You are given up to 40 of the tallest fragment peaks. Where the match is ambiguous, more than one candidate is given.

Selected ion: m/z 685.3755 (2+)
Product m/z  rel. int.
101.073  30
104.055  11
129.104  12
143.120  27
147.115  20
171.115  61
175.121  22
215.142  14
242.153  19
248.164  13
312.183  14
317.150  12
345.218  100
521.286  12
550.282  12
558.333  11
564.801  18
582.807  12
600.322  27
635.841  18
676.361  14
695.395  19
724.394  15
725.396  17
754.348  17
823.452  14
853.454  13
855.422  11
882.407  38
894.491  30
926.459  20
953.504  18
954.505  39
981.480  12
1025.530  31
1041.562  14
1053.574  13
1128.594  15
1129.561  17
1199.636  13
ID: VAASFAQHNVPTK
Probability correct: 99%
Other possibilities: nothing close
Modifications: none
Molecular formula: C61H96N18O18
Precursor error: +15.6 ppm
Matched intensity: 62%
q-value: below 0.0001
Protein match: Ribonucleoside-diphosphate reductase (nrdE, A0A9Q3XV17)
Residues: 545-557
Fragment ions: y1 147.115 | y2 248.164 | y3 345.218 | y5 558.333 | y6 695.395 | y7 823.452 | y8 894.491 | y9 1041.562 | y9 2+ 521.286 | y10 1128.594 | y10 2+ 564.801 | y11 1199.636 | y11 2+ 600.322 | y12 2+ 635.841 | b2 171.115 | b3 242.153 | b9 926.459 | b10 1025.530 | y1-H2O 129.104 | a2 143.120 | imm(Q) 101.073

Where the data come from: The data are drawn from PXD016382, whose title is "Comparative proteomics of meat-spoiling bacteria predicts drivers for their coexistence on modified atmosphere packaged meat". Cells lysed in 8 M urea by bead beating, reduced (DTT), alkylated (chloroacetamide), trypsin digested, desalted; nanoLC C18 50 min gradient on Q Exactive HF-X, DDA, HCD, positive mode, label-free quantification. Sample details: material: bacterial cells; medium: meat simulation medium; time: exponential growth phase. Protein digestion was performed with trypsin. These are HCD spectra acquired on Q Exactive HF-X.